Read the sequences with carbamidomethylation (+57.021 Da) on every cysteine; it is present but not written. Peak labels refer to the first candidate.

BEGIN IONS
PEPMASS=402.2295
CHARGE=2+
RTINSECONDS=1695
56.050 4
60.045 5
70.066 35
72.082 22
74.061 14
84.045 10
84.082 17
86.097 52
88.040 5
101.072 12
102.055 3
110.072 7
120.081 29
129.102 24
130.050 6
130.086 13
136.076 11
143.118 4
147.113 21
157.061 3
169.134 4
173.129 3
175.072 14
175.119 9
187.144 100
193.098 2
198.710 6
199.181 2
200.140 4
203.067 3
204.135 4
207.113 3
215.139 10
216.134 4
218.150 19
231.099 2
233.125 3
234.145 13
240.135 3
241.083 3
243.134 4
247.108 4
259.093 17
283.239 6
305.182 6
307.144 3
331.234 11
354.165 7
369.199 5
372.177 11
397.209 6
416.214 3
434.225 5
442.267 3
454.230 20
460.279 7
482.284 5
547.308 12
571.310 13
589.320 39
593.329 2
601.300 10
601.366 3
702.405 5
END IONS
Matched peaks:
y1	147.113
y2	218.150
y3	331.234
y4	460.279
y5	589.320
y6	702.405
b2	215.139
y1-H2O	129.102
y1-NH3	130.086
y2-H2O	200.140
y4-H2O	442.267
y5-H2O	571.310
a1	74.061
a2	187.144
int EE-CO	231.099
int EE-H2O	241.083
int IE	243.134
int EE	259.093
int IEE-H2O	354.165
int IEE	372.177
immonium E-H2O	84.045
immonium K-NH3	84.082
immonium L/I	86.097
immonium E	102.055
Potential peptides:
#1 TIEELAK - 80%
#2 TLEELAK - 15%
Mass alone cannot separate the I and L versions.
Precursor neutral mass: 802.444 Da

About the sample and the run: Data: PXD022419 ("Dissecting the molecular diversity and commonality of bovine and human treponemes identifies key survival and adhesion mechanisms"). Conditions of this sample: organism: Treponema phagedenis; material: cell pellet. Cleavage enzyme: trypsin. The experiment used Q Exactive as its mass spectrometer.